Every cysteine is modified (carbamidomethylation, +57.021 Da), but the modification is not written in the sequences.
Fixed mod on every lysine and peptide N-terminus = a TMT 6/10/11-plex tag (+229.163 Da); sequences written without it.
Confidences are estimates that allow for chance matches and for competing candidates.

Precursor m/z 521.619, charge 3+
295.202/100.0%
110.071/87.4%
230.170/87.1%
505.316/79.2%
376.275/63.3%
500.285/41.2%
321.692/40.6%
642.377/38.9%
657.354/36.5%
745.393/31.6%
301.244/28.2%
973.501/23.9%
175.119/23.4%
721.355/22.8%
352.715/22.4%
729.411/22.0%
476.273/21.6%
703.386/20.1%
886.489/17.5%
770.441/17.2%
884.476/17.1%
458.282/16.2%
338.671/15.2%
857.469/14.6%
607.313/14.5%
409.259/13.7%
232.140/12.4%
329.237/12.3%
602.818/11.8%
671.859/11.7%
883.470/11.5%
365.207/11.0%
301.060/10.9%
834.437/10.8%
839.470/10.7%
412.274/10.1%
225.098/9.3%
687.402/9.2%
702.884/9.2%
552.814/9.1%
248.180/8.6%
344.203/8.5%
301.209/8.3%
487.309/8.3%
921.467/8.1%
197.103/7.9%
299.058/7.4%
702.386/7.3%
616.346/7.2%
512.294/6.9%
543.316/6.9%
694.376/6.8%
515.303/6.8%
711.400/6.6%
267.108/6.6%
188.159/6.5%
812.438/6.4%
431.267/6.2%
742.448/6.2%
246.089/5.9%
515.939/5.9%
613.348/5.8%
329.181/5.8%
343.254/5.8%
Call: VM[Oxidation]MNLSHEK
Confidence: 98%
PTMs: oxidation on M2
Elemental formula: C61[13C]8H117N15[15N]2O19S2
Matched intensity: 56%
Backbone bonds with an ion: 8 of 8
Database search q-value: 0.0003
Fragment ions: Imm-H 110.071 | tag ion 230.170 | a1 301.244 | y3^2 321.692 | b1 329.237 | y4^2 365.207 | y1 376.275 | b2-CH4SO 412.274 | b2 476.273 | y2-H2O 487.309 | prec-CH4SO^3 500.285 | y2 505.316 | prec-NH3^3 515.939 | b3-CH4SO 543.316 | b3 607.313 | y3 642.377 | b4-CH4SO 657.354 | y4-H2O 711.400 | b4 721.355 | y4 729.411 | b5-CH4SO 770.441 | b5 834.437 | b6-CH4SO 857.469 | b6 921.467

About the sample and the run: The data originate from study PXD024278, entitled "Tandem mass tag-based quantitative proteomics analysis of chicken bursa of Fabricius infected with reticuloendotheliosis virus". The analysed material came from Gallus gallus. Recorded for this sample: strain: specific-pathogen-free chicken; material: bursa of Fabricius; fraction: 8. Protease used: trypsin. Note that the data were acquired on Q Exactive Plus with HCD fragmentation.